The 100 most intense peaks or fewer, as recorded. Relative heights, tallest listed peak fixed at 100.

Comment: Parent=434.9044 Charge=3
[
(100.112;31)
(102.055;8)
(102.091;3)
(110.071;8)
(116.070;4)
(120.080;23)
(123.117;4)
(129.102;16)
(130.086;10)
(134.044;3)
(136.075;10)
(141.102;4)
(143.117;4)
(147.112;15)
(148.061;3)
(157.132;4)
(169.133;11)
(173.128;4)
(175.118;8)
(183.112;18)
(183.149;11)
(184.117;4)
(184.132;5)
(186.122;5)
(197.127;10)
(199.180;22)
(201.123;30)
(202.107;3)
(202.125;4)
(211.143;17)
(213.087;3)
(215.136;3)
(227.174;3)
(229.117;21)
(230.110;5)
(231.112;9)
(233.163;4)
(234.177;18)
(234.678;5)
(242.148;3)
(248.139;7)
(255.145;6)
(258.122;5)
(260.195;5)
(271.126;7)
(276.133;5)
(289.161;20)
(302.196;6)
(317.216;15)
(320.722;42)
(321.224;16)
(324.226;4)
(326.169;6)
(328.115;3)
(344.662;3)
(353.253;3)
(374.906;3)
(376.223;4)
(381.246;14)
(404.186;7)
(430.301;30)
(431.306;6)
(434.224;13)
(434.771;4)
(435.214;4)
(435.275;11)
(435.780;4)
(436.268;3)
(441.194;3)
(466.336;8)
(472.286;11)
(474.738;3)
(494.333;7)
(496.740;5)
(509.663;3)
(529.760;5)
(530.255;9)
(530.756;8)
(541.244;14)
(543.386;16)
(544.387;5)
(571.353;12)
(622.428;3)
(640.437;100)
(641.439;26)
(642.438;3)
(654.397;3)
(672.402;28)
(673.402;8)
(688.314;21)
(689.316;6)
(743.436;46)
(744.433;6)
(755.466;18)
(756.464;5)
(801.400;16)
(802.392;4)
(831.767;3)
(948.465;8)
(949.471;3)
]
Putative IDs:
* LIQFLFHDNR: 0.99
Precursor mass error: +2.5 ppm
Matched intensity: 18%
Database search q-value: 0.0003
From protein: Transposase (putative) YhgA-like domain-containing protein (GXM18_02200, A0ABX6J2V8)
Location: 297-306
Observed mass: 1301.691 Da
Order not fixed by the main ion series: none
Ion assignments:
175.118,y(1)
289.161,y(2)
404.186,y(3)
541.244,y(4)
271.126,y(4)(2+)
688.314,y(5)
344.662,y(5)(2+)
801.400,y(6)
948.465,y(7)
474.738,y(7)(2+)
227.174,b(2)
529.760,y(8)-H2O(2+)
530.255,y(8)-NH3(2+)
199.180,a(2)
110.071,H immonium
120.080,F immonium
530.756,y(8)-NH3(2+) 13C
689.316,y(5) 13C
949.471,y(7) 13C
Likely interfering peptide: IDPLIGLK, 2+, precursor 434.78. Ions: y(1) 147.112, b(2) 229.117, y(2) 260.195, y(3) 317.216, b(3) 326.169, y(4) 430.301, y(5) 543.386, y(6) 640.437, y(7) 755.466

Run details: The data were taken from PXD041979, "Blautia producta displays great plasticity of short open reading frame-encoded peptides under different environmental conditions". The analysed material came from Blautia producta ATCC 27340 = DSM 2950. The sample: strain: DSM 2950; genome: CP039126; material: cells; time: exponential phase; medium: YCFA; extract: low-molecular-weight fraction, basic depletion (ACN/TEAB). Enzyme: trypsin. The technique used to fragment the peptides was HCD.